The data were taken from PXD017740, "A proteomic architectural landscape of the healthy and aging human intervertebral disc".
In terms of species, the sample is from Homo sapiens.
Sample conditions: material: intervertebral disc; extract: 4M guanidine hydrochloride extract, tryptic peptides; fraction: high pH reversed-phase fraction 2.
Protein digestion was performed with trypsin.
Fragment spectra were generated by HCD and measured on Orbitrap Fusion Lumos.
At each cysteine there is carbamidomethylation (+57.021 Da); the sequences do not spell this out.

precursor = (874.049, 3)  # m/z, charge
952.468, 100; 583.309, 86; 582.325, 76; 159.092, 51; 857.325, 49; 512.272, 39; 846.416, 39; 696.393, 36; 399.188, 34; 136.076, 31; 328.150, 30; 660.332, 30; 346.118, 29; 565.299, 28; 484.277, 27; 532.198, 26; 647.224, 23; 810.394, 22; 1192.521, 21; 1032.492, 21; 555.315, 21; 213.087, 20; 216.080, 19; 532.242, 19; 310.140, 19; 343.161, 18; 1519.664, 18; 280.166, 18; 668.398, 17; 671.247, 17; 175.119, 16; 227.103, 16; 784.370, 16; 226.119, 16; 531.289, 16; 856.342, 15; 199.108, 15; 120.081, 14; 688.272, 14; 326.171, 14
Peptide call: CMPTPQSLGEPTECWWEEINR
Match confidence: 0.90
Competing matches: -
Modified residues: only the fixed ones | Calculated mass: 2619.1192 Da | Backbone bonds with an ion: 7 of 20 | Source protein: Dermatopontin (DPT, Q07507) | Location: 77-97 | Precursor neutral mass: 2619.125 Da | Peptide ends: one end was not made by the enzyme | Stretches of unproven order: C1-E10, P11-E13, E18-N20
Peak assignments:
159.092  W immonium
175.119  y1
531.289  y4
660.332  y5
846.416  y6
1032.492  y7
1192.521  y8
1519.664  y11